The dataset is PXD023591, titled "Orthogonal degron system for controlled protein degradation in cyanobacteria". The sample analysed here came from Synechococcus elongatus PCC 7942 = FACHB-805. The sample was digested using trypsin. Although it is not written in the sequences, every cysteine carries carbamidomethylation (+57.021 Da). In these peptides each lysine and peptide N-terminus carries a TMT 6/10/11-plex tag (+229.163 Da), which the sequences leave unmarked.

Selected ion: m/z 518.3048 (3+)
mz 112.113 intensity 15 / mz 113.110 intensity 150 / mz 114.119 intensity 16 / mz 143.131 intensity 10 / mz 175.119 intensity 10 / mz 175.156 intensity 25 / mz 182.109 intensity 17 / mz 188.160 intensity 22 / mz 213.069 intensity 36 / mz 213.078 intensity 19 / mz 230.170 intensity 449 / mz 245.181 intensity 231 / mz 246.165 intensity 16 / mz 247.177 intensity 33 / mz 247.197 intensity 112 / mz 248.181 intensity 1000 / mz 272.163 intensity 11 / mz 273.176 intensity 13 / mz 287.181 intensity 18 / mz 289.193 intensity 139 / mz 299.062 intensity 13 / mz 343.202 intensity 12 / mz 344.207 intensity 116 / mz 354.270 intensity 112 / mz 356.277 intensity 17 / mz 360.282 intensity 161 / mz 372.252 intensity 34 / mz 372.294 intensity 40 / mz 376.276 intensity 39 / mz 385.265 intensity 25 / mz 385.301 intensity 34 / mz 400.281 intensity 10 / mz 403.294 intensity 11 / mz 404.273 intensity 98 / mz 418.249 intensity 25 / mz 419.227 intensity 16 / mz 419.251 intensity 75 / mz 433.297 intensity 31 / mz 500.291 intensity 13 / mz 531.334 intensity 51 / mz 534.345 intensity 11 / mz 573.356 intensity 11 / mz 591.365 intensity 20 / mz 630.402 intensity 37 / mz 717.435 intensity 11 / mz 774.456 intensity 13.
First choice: STLVSGTSGTGK (high)
Modifications: only the fixed ones
Formula: C60[13C]8H119N15[15N]2O23
Calculated monoisotopic mass: 1551.8874 Da
Error: +3.3 ppm
Share of listed intensity explained: 21%
Backbone bonds with an ion: 9 of 11
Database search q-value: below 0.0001
From protein: Circadian clock oscillator protein KaiC (kaiC, Q79PF4)
Taxon: Synechococcus elongatus
Fragment annotation: 376.276 y1; 433.297 y2; 534.345 y3; 591.365 y4; 418.249 b2; 531.334 b3; 630.402 b4; 717.435 b5; 774.456 b6; 573.356 y4-H2O; 287.181 y4-H2O++; 230.170 cleaved tag